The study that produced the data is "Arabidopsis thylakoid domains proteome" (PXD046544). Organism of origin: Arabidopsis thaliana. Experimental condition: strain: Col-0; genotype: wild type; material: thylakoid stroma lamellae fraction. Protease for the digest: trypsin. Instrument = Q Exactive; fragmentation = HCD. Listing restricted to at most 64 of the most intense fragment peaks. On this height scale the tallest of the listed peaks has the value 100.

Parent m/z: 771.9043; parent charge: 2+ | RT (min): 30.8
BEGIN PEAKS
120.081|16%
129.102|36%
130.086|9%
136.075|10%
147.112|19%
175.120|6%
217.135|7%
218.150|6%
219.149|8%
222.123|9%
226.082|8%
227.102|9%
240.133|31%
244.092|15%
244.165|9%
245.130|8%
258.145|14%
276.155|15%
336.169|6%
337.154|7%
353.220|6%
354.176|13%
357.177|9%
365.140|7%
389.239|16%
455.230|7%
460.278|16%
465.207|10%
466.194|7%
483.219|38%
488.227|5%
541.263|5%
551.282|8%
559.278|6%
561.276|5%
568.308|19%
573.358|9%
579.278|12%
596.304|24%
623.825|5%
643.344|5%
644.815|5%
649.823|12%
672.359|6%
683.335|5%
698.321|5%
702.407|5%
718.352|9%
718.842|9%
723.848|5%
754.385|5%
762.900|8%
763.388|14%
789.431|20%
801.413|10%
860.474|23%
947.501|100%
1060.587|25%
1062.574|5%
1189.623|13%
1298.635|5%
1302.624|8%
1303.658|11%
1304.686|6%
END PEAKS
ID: (-17.03)-QKNEISASELALEK 0.99
Elemental formula: C66H111N17O25; Monoisotopic mass: 1541.7937 Da; Cleavages seen: 12 of 13; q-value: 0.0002; Observed mass: 1541.794 Da
Explained peaks: 129.102 is y1-H2O; 130.086 is y1-NH3; 147.112 is y1; 222.123 is b2-H2O; 226.082 is internal-NE-H2O; 240.133 is b2; 244.092 is internal-NE; 258.145 is y2-H2O; 276.155 is y2; 336.169 is b3-H2O; 337.154 is b3-NH3; 354.176 is b3; 357.177 is internal-NEI; 389.239 is y3; 460.278 is y4; 465.207 is b4-H2O; 466.194 is b4-NH3; 483.219 is b4; 568.308 is a5; 573.358 is y5; 579.278 is b5-NH3; 596.304 is b5; 683.335 is b6; 702.407 is y6; 762.900 is p-H2O^2+; 763.388 is p-NH3^2+; 789.431 is y7; 860.474 is y8; 947.501 is y9; 1060.587 is y10; 1189.623 is y11; 1303.658 is y12